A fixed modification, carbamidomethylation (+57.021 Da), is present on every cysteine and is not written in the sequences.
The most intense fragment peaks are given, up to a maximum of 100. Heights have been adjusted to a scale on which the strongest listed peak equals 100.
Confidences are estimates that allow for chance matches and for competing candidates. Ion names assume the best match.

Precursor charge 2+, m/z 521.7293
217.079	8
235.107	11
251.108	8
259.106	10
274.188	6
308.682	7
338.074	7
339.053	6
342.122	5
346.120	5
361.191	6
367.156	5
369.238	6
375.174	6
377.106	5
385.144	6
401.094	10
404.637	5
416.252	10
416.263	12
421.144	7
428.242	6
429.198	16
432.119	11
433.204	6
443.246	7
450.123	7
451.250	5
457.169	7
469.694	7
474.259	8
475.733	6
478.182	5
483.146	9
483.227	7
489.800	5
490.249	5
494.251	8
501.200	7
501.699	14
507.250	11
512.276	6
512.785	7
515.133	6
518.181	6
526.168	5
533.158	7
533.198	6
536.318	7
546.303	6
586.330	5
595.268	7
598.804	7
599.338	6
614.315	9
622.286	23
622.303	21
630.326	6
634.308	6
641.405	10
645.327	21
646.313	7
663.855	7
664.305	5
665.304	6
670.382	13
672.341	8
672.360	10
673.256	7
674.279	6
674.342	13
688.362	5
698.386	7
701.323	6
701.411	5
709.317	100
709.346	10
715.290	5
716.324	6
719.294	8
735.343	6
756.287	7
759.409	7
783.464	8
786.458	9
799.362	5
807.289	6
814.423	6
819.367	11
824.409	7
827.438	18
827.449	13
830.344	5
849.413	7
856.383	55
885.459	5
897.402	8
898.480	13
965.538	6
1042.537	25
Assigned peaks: 507.250: y4; 622.286: y5 +D; 709.317: y6 +S; 856.383: y7 +F; 518.181: b5-H2O
Plausible peptides: {"ADFSDCSLK": "98%"}
Elemental formula: C43H67N11O17S | Theoretical neutral mass: 1041.4437 Da | Bonds covered: 4 of 8 | Protein: Pentapeptide repeat protein (CCNA_02342, A0A0H3CBU5) | Protein's organism: Caulobacter vibrioides

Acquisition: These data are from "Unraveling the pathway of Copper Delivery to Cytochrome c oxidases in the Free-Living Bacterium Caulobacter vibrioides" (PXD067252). Source species: Caulobacter vibrioides NA1000. Experimental condition: strain: NA1000; material: whole cells. Proteolysis was carried out with trypsin. Instrument | timsTOF Pro.